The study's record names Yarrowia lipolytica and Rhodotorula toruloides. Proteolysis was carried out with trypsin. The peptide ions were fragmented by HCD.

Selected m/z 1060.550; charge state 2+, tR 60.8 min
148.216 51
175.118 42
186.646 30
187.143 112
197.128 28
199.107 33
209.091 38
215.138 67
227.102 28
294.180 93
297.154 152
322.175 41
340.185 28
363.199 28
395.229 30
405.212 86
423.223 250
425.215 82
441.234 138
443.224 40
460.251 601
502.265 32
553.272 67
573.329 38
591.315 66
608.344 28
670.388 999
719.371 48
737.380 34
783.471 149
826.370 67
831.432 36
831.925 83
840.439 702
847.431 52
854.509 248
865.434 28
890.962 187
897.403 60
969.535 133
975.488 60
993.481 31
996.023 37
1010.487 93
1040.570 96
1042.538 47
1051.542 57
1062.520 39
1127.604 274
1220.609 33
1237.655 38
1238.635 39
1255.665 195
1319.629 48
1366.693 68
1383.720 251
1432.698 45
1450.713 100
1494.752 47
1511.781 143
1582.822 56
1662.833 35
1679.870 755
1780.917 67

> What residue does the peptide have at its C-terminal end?
Arginine (R)

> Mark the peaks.
| m/z | ion |
|---|---|
| 670.388 | y6 |
| 1679.870 | y16 |
| 840.439 | y16^2 |
| 460.251 | y4 |
| 1127.604 | y11 |
| 1383.720 | y13 |
| 423.223 | b4-H2O |
| 854.509 | y8 |
| 1255.665 | y12 |
| 890.962 | y17^2 |
| 297.154 | int(PAQ) |
| 783.471 | y7 |
| 1511.781 | y14 |
| 441.234 | b4 |
| 969.535 | y9 |
| 187.143 | int(LT-CO) |
| 1450.713 | b14 |
| 1040.570 | y10 |
| 831.925 | y16-NH3^2 |
| 425.215 | int(PAQQ) |
| 1366.693 | y13-NH3 |
| 553.272 | int(PAQQQ) |
| 1780.917 | y17 |
| 215.138 | int(LT) |
| 591.315 | b6-H2O |
| 975.488 | b9-H2O |
| 1051.542 | prec-H2O^2 |
| 1582.822 | y15 |
| 847.431 | b8-H2O |
| 1319.629 | b13-H2O |
| 719.371 | b7-H2O |
| 1494.752 | y14-NH3 |
| 1432.698 | b14-H2O |
| 175.118 | y1 |
| 322.175 | b3-H2O |
| 443.224 | y4-NH3 |
| 1238.635 | y12-NH3 |
| 1062.520 | b10-H2O |
| 1237.655 | y12-H2O |
| 209.091 | b2-H2O |
| 573.329 | y5 |
| 996.023 | y19^2 |
| 831.432 | y16-H2O^2 |
| 1662.833 | y16-NH3 |
| 737.380 | b7 |
| 199.107 | a2 |
| 395.229 | int(PLPS) |
| 340.185 | b3 |
| 227.102 | b2 |
| 363.199 | y3 |
| 197.128 | int(LT-H2O) |
| 865.434 | b8 |

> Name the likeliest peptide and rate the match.
EPLTPAQQQSADALPLPSTR (99%)

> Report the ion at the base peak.
The signal at m/z 670.388 is annotated y6: the last 6 residues (PLPSTR), charge 1+.